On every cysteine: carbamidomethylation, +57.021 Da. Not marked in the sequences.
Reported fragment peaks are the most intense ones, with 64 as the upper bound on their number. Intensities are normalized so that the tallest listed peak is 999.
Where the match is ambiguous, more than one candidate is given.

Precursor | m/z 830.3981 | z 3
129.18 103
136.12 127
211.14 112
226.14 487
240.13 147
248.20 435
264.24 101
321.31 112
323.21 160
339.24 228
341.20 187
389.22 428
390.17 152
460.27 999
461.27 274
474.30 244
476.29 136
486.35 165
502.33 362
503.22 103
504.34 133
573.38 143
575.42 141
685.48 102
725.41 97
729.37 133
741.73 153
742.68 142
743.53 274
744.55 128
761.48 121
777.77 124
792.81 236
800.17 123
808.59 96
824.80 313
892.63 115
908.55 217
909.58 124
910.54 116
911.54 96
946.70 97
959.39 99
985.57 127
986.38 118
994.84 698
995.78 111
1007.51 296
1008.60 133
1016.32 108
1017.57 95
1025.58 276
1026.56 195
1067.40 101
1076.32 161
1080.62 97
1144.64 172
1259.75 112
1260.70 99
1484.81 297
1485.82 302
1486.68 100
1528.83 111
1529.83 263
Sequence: LPQYPAATYPQN[Deamidated]HVFWDPDTK
How sure: 90%
Also possible: LPQYPAATYPQ[Deamidated]NHVFWDPDTK 5%
Too few site-determining ions to place the modification firmly.
Mods: deamidation on N12; Formula: C117H161N27O34; Calculated monoisotopic mass: 2488.1699 Da; Precursor error: +1.0 ppm; Cleavages seen: 13 of 20; Protein: Microtubule associated protein SPM1 (SPM1, S8F1Y1); Location: 328-348; Species: Toxoplasma gondii; Precursor neutral mass: 2488.172 Da; Order taken from the database: P5-Y9, P10-Q11, P18-D19, T20-K21
Fragment assignments under the best match: 129.18: y1-H2O+, 136.12: imm Y, 211.14: b2+, 248.20: y2+, 321.31: b3-H2O+, 339.24: b3+, 460.27: y4+, 461.27: y4+ M+1, 474.30: a4+, 502.33: b4+, 503.22: b4+ M+1, 504.34: y8++, 575.42: y5+, 685.48: y11-H2O++, 761.48: y6+, 792.81: y20+++, 908.55: y7+, 909.58: y7+ M+1, 985.57: y17-H2O++, 994.84: y17++, 1007.51: y8+, 1008.60: y8+ M+1, 1076.32: y18++, 1144.64: y9+, 1259.75: y10+, 1260.70: y10+ M+1, 1484.81: y12+, 1485.82: y12+ M+1

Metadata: organism=Toxoplasma gondii. For digestion, trypsin was used. Source instrument: Orbitrap Eclipse. Fragments were measured at unit resolution, so match them within 0.5 m/z.